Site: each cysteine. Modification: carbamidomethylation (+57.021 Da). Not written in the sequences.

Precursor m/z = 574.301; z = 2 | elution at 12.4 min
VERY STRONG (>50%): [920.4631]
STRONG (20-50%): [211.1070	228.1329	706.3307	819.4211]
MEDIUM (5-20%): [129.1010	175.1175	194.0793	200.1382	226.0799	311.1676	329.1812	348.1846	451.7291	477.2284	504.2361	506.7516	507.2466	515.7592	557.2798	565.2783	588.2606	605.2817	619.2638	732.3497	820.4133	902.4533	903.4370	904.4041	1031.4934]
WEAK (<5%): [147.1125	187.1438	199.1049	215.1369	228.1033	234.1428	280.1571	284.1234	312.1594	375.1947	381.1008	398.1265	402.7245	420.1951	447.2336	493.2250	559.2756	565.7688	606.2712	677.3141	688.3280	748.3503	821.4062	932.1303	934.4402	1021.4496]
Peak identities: [(147.1125, "y1 +K"), (234.1428, "y2 +S"), (348.1846, "y3 +N"), (477.2284, "y4 +E"), (605.2817, "y5 +Q"), (706.3307, "y6 +T"), (819.4211, "y7 +L"), (920.4631, "y8 +T"), (228.1329, "b2 +VQ"), (329.1812, "b3 +T"), (129.1010, "y1-H2O"), (588.2606, "y5-NH3"), (688.3280, "y6-H2O"), (902.4533, "y8-H2O"), (903.4370, "y8-NH3"), (451.7291, "y8-H2O++"), (1031.4934, "y9-NH3"), (515.7592, "y9-H2O++"), (211.1070, "b2-NH3"), (311.1676, "b3-H2O"), (312.1594, "b3-NH3"), (200.1382, "a2"), (187.1438, "int. TL-CO"), (215.1369, "int. TL")]
Best hit: VQTLTQENSK - high
Molecular formula: C47H82N14O19
Monoisotopic mass: 1146.5881 Da
Share of listed intensity explained: 69%
Bonds covered: 8 of 9
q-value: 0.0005
Taxon: Caenorhabditis elegans
Precursor neutral mass: 1146.587 Da

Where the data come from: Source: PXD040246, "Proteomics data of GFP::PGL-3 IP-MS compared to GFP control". The biological source of the sample is Caenorhabditis elegans. Protease: trypsin. Acquisition details: instrument Orbitrap Exploris 480, fragmentation HCD.